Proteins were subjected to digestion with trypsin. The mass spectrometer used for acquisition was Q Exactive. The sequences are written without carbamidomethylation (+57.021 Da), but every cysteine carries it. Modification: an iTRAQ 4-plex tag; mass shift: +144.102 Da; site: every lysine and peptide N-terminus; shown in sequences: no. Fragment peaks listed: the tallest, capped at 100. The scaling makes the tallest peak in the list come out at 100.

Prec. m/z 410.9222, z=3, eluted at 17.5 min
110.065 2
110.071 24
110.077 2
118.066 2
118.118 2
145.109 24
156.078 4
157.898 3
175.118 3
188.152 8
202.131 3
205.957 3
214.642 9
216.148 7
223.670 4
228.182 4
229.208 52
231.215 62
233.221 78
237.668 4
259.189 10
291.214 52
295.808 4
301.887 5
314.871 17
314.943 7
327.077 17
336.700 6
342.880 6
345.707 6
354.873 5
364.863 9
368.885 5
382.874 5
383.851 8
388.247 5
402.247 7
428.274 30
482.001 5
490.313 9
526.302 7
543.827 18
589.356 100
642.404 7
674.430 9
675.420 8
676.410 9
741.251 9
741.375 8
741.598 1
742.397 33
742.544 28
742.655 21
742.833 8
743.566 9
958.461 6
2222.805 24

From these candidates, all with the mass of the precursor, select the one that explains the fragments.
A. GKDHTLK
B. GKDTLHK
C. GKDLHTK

Choose B, GKDTLHK.

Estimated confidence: 99%
Fragment annotation:
mz,ion
110.071,immonium H
145.109,tag ion
202.131,b1
214.642,y2²⁺
237.668,b2²⁺
291.214,y1
336.700,b4-H2O²⁺
345.707,b4²⁺
402.247,b5²⁺
428.274,y2
589.356,b3
642.404,y4